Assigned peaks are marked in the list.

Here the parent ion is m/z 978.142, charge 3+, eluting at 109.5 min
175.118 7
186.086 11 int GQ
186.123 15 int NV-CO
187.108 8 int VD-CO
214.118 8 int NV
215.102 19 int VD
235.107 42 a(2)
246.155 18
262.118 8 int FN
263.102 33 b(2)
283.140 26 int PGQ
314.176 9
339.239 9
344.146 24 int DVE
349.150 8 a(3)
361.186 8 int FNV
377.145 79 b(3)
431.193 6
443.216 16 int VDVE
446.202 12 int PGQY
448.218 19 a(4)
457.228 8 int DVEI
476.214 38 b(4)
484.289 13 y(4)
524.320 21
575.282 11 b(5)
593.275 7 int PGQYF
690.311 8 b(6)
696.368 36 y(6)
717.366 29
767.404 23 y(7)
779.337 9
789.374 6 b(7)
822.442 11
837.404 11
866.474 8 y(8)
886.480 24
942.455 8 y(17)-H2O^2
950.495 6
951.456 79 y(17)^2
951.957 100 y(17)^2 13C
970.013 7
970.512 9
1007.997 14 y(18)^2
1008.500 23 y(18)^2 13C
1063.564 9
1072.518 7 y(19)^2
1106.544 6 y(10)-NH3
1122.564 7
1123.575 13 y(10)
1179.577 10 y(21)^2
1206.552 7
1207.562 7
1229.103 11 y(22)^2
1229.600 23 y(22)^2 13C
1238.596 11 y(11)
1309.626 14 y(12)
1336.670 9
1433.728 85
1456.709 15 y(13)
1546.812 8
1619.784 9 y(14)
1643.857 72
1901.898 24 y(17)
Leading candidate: DFNVVDVEIPGQYFADQEVAPDHTVK
Confidence: 99%
Modified residues: none
Calculated monoisotopic mass: 2931.3927 Da
Intensity explained: 69%
Cleavages seen: 17 of 25
Measured neutral mass: 2931.404 Da
Order taken from the database: D1-F2, P10-Q12, Q17-E18, P21-D22, H23-K26

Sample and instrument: Sample species: Arabidopsis thaliana. Digestion of the proteins employed trypsin.